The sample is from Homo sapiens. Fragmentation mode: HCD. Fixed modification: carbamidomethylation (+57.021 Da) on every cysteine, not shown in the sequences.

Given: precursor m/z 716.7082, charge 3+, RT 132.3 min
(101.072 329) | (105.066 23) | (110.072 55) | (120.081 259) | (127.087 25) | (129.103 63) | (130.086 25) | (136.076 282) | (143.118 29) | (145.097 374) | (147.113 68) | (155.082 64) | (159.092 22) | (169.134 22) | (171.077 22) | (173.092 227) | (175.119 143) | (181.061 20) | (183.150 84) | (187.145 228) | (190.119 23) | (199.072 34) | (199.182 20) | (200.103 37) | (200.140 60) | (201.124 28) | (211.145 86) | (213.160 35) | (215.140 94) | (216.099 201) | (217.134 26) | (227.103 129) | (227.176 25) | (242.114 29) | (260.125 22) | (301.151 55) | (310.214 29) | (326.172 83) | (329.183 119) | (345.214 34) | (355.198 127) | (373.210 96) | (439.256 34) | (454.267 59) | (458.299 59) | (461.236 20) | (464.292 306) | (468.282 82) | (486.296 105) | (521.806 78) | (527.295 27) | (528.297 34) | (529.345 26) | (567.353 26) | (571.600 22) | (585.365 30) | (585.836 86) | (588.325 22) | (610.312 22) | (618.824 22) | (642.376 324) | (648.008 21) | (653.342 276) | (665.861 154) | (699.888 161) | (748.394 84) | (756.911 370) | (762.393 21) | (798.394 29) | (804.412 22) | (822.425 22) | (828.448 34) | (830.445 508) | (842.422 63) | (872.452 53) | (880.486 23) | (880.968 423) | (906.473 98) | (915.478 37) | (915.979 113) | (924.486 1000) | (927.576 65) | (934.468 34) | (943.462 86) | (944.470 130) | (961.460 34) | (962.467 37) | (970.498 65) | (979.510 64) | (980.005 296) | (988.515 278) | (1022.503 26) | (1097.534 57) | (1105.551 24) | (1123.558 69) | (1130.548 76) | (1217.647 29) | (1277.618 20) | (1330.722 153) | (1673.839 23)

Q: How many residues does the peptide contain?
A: It contains 18 residues.

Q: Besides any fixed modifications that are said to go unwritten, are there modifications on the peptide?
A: No.

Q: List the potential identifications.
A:
* TAQSTFNDLQDLREQILR (prob. 0.99)

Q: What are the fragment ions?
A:
101.072	imm Q
120.081	imm F
145.097	a2
155.082	b2-H2O
173.092	b2
175.119	y1
199.182	internal-IL-CO
200.103	internal-AQ
216.099	internal-QS
227.176	internal-IL
301.151	b3
464.292	y7 2+
521.806	y8 2+
527.295	internal-LREQ
529.345	y4
585.836	y9 2+
642.376	y10 2+
699.888	y11 2+
748.394	y12-NH3 2+
756.911	y12 2+
830.445	y13 2+
872.452	y14-NH3 2+
880.968	y14 2+
915.478	y15-H2O 2+
915.979	y15-NH3 2+
924.486	y15 2+
927.576	y7
979.510	y16-H2O 2+
980.005	y16-NH3 2+
988.515	y16 2+